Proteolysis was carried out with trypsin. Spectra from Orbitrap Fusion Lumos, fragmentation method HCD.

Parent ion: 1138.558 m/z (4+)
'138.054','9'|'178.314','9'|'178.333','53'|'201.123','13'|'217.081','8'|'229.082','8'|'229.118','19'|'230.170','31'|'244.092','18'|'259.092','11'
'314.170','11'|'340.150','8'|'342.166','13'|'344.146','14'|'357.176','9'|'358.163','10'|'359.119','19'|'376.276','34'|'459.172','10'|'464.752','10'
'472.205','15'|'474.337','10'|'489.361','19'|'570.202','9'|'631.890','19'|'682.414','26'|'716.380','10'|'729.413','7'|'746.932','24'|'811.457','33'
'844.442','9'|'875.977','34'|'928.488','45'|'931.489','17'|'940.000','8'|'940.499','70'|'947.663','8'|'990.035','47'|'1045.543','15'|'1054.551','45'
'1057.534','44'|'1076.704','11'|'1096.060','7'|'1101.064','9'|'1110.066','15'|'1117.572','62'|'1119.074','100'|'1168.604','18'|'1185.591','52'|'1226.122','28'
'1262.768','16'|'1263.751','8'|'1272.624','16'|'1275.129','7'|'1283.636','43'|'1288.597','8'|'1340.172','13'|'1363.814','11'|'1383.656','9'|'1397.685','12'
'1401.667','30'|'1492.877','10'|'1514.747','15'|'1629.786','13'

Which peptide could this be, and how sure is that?
  [Acetyl]-ADIDNK[TMT6plex]EQSELDQDLDDVEEVEEEETGEETK[TMT6plex]LK[TMT6plex], probability 99%

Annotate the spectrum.
y1: 376.276
y2: 489.361
y4: 947.663
y4^2: 474.337
y5: 1076.704
y7: 1262.768
y7^2: 631.890
y8: 1363.814
y8^2: 682.414
y9: 1492.877
y9^2: 746.932
y10^2: 811.457
y11^2: 875.977
y12^2: 940.499
y13^2: 990.035
y14^2: 1054.551
y15^2: 1119.074
y16^2: 1168.604
y17^2: 1226.122
y18^2: 1283.636
y19^2: 1340.172
y20^2: 1397.685
b2: 229.082
b3: 342.166
b6: 928.488
b6^2: 464.752
b7: 1057.534
b8: 1185.591
b9: 1272.624
b10: 1401.667
b11: 1514.747
b12: 1629.786
y12-18^2: 931.489
y14-18^2: 1045.543
y15-18^2: 1110.066
y18-17^2: 1275.129
b10-18: 1383.656
a3: 314.170
DI-28 internal: 201.123
SE internal: 217.081
DI internal: 229.118
DQ internal: 244.092
EE internal: 259.092
ELD-18 internal: 340.150
DID internal: 344.146
LDQ internal: 357.176
ELD internal: 358.163
DQD internal: 359.119
DLDD internal: 459.172
LDQD internal: 472.205
DNK[TMT6plex]E internal: 716.380
NK[TMT6plex]EQ internal: 729.413
cleaved tag: 230.170

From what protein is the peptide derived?
Nucleosome assembly protein 1-like 1 (NAP1L1, P55209), residues 2 to 34.

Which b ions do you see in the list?
b2, b3, b6, b7, b8, b9, b10, b11 and b12.

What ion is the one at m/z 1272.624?
m/z 1272.624 corresponds to b9, i.e. the first 9 residues (ADIDNKEQS), charge 1+.

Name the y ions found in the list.
y1, y2, y4, y5, y7, y8, y9, y10, y11, y12, y13, y14, y15, y16, y17, y18, y19 and y20.